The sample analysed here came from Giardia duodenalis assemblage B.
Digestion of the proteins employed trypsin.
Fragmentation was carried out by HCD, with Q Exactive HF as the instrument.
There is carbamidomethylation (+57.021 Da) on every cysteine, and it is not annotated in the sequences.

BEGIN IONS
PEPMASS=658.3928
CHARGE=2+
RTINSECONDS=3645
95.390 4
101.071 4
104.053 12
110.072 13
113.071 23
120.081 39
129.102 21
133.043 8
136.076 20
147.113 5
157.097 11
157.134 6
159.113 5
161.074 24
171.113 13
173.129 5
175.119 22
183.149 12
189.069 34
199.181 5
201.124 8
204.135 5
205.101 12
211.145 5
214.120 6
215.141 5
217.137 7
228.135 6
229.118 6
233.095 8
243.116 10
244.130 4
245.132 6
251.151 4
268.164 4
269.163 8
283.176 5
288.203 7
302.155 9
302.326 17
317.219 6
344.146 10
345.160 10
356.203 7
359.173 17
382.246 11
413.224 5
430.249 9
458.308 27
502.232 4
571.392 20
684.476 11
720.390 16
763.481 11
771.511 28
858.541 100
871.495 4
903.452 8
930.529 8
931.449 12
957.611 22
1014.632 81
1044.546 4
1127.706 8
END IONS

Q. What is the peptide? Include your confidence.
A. GMIGVSSLIGLLR, 0.99

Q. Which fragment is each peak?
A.
| m/z | ion |
|---|---|
| 104.053 | immonium M |
| 129.102 | int GV-CO |
| 157.097 | int GV |
| 161.074 | a2 |
| 171.113 | int IG |
| 173.129 | int SL-CO |
| 175.119 | y1 |
| 189.069 | b2 |
| 201.124 | int SL |
| 217.137 | int MI-CO |
| 244.130 | int GVS |
| 245.132 | int MI |
| 288.203 | y2 |
| 302.155 | b3 |
| 359.173 | b4 |
| 458.308 | y4 |
| 571.392 | y5 |
| 684.476 | y6 |
| 771.511 | y7 |
| 858.541 | y8 |
| 957.611 | y9 |
| 1014.632 | y10 |
| 1127.706 | y11 |

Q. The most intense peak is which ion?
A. mz=858.541; ion=y8; description=the last 8 residues (SSLIGLLR), charge 1+

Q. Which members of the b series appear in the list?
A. b2, b3 and b4.

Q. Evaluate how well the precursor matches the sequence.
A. Theoretical m/z = 658.3919, thus error = +1.3 ppm.